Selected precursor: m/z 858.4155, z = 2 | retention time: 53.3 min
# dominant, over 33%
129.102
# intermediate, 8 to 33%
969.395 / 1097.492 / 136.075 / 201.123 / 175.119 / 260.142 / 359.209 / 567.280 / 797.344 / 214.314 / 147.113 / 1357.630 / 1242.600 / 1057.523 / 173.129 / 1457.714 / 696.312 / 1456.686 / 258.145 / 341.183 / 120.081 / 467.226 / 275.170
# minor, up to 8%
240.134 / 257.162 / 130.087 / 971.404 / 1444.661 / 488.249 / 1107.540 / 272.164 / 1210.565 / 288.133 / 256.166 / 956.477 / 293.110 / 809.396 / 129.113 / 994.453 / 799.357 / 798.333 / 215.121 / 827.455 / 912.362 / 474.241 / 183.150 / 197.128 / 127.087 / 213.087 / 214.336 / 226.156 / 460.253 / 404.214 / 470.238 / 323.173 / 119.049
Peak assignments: Imm-F at 120.081; Imm-R at 129.113; Imm-Y at 136.075; a2 at 173.129; y1 at 175.119; b2 at 201.123; b3 at 272.164; b4-H2O at 341.183; b9 2+ at 460.253; y3 at 467.226; b5-H2O at 488.249; y7 at 797.344; y8 at 912.362; y9 at 969.395; y10 at 1097.492; y11 at 1210.565; y12 at 1357.630; y13 at 1444.661
Sequence: SLASFIKGDTGGDYER, 99%
Formula: C74H114N20O27; Monoisotopic mass: 1714.8162 Da; Precursor mass error: +0.1 ppm; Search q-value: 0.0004

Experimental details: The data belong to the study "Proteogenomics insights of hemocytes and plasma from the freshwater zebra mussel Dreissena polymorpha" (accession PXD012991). The sample under study is from Dreissena polymorpha. Protein digestion was performed with trypsin. Measured on Q Exactive.